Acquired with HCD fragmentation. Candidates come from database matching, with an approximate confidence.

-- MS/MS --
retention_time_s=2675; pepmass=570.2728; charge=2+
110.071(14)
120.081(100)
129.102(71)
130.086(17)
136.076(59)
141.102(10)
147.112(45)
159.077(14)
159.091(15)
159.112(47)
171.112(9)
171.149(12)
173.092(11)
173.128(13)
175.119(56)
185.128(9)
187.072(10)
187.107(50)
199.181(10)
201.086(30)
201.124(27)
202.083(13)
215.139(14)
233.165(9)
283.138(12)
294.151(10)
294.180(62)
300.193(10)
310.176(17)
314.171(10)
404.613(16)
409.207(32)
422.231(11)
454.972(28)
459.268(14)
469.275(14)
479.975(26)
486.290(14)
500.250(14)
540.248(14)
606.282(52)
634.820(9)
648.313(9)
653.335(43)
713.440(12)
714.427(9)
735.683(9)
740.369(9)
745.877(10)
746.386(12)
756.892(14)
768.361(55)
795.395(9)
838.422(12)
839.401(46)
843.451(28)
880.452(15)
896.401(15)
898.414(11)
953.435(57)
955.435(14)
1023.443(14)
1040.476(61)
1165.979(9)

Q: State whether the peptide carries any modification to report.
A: No modifications to list.

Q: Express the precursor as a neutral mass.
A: Subtract 1.00728 from the m/z and multiply the result by 2: 1138.531 Da.

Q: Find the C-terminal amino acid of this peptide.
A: That is lysine (K).

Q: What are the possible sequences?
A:
1. VSNADLMDFK, probability 99%

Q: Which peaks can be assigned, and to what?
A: {"120.081": "F immonium", "129.102": "y1-H2O", "130.086": "y1-NH3", "147.112": "y1", "159.077": "internal AD-CO", "159.112": "a2", "187.072": "internal AD", "187.107": "b2", "202.083": "internal SN", "283.138": "b3-H2O", "294.180": "y2", "409.207": "y3", "540.248": "y4", "653.335": "y5", "768.361": "y6", "839.401": "y7", "953.435": "y8", "1023.443": "y9-NH3", "1040.476": "y9"}